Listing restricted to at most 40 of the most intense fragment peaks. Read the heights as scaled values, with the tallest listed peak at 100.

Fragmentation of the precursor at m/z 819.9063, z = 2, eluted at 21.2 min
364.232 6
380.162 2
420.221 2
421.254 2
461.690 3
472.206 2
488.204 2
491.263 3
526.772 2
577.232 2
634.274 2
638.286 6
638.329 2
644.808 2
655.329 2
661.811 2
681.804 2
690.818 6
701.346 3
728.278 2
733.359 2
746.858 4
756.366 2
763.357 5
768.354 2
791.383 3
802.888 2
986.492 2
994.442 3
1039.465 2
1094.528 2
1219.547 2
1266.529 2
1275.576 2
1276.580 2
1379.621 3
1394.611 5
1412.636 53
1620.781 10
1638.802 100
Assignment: IIHGPQSDHYAC[Carbamidomethyl]IK 99%
Monoisotopic mass: 1637.7984 Da
Error: -0.2 ppm
Matched intensity: 76%
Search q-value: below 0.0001
Protein match: Metalloproteinase inhibitor 2 (LOC109084694, A0A8C1KQ15)
Location: 182-195
Labelled peaks:
b3: 364.232
y3: 420.221
b4: 421.254
y4: 491.263
y11 2+: 638.286
b12-NH3 2+: 681.804
b13 2+: 746.858
y13 2+: 763.357
y6: 791.383
y11: 1275.576
y11 isotope: 1276.580
b12: 1379.621
y12-H2O: 1394.611
y12: 1412.636
precursor: 1638.802

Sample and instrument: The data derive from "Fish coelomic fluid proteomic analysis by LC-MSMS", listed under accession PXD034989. The protease used was trypsin. Spectrometer: timsTOF Pro.